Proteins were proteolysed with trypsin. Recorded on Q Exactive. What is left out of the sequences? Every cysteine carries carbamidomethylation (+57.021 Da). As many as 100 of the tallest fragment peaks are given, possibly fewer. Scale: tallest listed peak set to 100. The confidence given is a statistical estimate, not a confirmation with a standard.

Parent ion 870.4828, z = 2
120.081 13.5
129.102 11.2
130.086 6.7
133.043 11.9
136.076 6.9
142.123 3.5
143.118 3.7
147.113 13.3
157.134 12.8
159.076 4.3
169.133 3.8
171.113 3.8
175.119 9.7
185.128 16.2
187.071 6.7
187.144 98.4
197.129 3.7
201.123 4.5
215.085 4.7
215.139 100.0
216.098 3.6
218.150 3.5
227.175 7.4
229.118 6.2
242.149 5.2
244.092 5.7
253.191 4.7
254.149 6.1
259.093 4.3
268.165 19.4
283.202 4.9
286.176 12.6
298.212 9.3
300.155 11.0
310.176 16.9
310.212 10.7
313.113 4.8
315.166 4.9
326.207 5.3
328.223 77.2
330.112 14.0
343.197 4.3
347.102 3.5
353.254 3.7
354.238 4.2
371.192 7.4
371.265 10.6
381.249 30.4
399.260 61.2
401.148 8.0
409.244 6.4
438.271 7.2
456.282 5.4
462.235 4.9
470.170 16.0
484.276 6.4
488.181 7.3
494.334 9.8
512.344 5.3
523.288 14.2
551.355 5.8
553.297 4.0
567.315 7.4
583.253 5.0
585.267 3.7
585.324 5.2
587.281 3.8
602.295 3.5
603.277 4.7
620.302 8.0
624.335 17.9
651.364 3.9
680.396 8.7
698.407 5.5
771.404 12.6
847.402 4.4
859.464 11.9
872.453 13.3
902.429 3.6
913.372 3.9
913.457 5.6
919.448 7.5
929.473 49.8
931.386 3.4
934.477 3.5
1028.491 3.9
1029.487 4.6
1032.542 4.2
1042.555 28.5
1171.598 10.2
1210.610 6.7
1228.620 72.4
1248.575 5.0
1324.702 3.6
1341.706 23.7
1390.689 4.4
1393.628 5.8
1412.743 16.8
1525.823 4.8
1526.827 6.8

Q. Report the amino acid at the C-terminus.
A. Lysine, written K.

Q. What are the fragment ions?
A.
y1+ +K 147.113
y2+ +Y 310.176
y3+ +V 409.244
y4+ +N 523.288
y5+ +T 624.335
y6+ +F 771.404
y7+ +T 872.453
y8+ +G 929.473
y9+ +L 1042.555
y10+ +E 1171.598
y11+ +G 1228.620
y12+ +I 1341.706
y13+ +A 1412.743
y14+ +L 1525.823
b2+ +TI 215.139
b3+ +L 328.223
b4+ +A 399.260
b5+ +I 512.344
b7+ +GE 698.407
y1-H2O+ 129.102
y1-NH3+ 130.086
y11-H2O+ 1210.610
b2-H2O+ 197.129
b3-H2O+ 310.212
b4-H2O+ 381.249
b5-H2O+ 494.334
b6-H2O+ 551.355
b7-H2O+ 680.396
a2+ 187.144
a4+ 371.265
internal-IG-CO 143.118
internal-LA-CO 157.134
internal-GT 159.076
internal-IG 171.113
internal-LA 185.128
internal-GE 187.071
internal-TN 216.098
internal-IL 227.175
internal-AIG 242.149
internal-ILA 298.212
internal-IGE 300.155
internal-TNV 315.166
internal-AIGE 371.192
internal-FTNV 462.235
Imm-F 120.081
Imm-Y 136.076
y14+ M+1 1526.827

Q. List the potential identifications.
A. TILAIGELGTFTNVYK
How sure: 99%
Next best: n/a